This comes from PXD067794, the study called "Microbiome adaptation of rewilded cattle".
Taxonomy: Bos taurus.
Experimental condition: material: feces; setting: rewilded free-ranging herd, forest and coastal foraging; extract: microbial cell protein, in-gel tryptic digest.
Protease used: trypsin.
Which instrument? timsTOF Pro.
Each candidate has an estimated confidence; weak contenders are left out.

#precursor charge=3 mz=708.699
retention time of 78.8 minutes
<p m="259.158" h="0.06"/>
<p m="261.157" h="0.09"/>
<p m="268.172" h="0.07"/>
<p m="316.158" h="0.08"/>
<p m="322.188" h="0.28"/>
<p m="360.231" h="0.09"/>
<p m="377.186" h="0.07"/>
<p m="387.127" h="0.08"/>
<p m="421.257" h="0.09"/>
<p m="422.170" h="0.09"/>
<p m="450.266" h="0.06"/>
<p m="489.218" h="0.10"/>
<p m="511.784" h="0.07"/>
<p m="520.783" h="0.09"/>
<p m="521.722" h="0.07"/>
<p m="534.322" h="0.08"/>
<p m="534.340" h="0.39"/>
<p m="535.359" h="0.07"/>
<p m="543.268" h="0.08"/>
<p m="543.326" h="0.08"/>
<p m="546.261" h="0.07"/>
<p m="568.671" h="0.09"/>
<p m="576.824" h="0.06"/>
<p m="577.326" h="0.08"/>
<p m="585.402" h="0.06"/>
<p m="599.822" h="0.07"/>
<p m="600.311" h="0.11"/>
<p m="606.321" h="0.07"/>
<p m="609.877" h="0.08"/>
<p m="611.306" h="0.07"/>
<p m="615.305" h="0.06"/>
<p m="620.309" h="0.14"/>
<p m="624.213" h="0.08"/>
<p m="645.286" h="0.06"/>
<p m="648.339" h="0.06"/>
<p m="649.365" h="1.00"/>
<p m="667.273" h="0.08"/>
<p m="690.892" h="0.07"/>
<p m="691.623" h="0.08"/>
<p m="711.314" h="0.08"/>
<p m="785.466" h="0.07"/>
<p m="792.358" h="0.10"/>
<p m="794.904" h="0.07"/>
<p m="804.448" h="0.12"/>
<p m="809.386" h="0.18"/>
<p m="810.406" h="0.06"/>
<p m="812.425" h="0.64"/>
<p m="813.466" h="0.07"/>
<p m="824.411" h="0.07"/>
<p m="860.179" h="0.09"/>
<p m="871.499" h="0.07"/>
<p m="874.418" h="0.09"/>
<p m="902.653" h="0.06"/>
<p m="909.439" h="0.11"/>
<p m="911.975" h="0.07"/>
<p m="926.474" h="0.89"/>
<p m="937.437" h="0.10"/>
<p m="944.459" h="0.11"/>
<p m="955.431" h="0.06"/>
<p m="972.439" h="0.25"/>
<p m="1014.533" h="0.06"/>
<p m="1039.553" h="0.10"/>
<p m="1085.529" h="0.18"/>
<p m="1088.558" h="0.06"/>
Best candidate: LFVYNDGYLLNYDLVFR
How sure: 0.99
Molecular formula: C103H146N22O27; Calculated monoisotopic mass: 2123.0728 Da; Cleavages seen: 11 of 16; Source protein: Olfactomedin 4 (OLFM4, F1MVJ8); Protein positions: 520-536; Neutral mass: 2123.075 Da; Order not fixed by the main ion series: L1-F2, Y4-G7, F16-R17
Peak annotations:
322.19 → y2
421.26 → y3
534.34 → y4
649.37 → y5
812.43 → y6
926.47 → y7
1039.55 → y8
576.82 → y9(2+)
261.16 → b2
360.23 → b3
809.39 → b7
972.44 → b8
1085.53 → b9
259.16 → y4-17(2+)
909.44 → y7-17
874.42 → y14-17(2+)
620.31 → b5-17
792.36 → b7-17
955.43 → b8-17
577.33 → y9(2+)+i